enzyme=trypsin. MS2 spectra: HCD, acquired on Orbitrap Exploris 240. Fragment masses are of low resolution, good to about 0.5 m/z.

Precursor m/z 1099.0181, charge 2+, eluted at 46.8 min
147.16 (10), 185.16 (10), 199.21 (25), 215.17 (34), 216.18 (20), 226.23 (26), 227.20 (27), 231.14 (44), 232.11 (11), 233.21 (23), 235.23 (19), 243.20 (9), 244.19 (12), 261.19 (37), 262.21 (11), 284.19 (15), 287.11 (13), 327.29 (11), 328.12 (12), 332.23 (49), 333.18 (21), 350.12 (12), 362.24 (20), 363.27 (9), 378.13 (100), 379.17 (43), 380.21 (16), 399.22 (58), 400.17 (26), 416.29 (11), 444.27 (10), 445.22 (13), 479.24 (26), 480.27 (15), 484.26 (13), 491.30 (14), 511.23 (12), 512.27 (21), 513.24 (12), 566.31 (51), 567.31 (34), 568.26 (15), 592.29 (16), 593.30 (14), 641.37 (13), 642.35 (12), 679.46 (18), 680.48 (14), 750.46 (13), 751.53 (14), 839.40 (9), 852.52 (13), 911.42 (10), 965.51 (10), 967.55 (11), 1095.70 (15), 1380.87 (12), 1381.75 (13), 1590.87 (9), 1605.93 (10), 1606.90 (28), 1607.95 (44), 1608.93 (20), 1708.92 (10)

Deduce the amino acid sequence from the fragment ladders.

Precursor at m/z 1099.0181 and 2+, hence neutral mass 2196.022 Da.

The y-ion series, read from the C-terminus, with a start of 19.018 (water plus a proton):
y1 147.16: +128.14 = K/Q
y2 261.19: +114.03 = N
y3 332.23: +71.04 = A
y4 479.24: +147.01 = F
y5 566.31: +87.07 = S
y6 679.46: +113.15 = L/I
y7 750.46: +71.00 = A
y9 965.51: +215.05 = a gap that may be K/Q + S, or N + T (this step gives no order)
y? 1605.93: +640.42 = a stretch that the mass alone does not identify
Spacing between the final y ion and MH+: 591.10 = a stretch that the mass alone does not identify

b series (read from the N-terminus; start 1.007, a proton):
b2 231.14: +230.13 = a gap that may be D + D, or E + T, or M + V (this step gives no order)
b3 378.13: +146.99 = F
b4 491.30: +113.17 = L/I
b5 592.29: +100.99 = T

Result: {230.13}FLT{640.42}{215.05}ALSFAN(K/Q), incomplete where a mass is shown. Any L could be I.

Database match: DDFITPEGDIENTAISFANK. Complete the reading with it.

Gap 230.13 -> DD (230.054)
Gap 640.42 -> PEGDIE (640.270)
Gap 215.05 -> NT (215.091)
The peptide's calculated mass is 2196.022 Da.

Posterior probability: 99%
Labelled peaks:
- y(1), 147.16
- b(2), 231.14
- y(2)-18, 243.20
- y(2)-17, 244.19
- y(2), 261.19
- y(3), 332.23
- a(3), 350.12
- b(3), 378.13
- y(4), 479.24
- b(4), 491.30
- y(5), 566.31
- b(5), 592.29
- y(6), 679.46
- y(7), 750.46
- y(9), 965.51
- y(15), 1605.93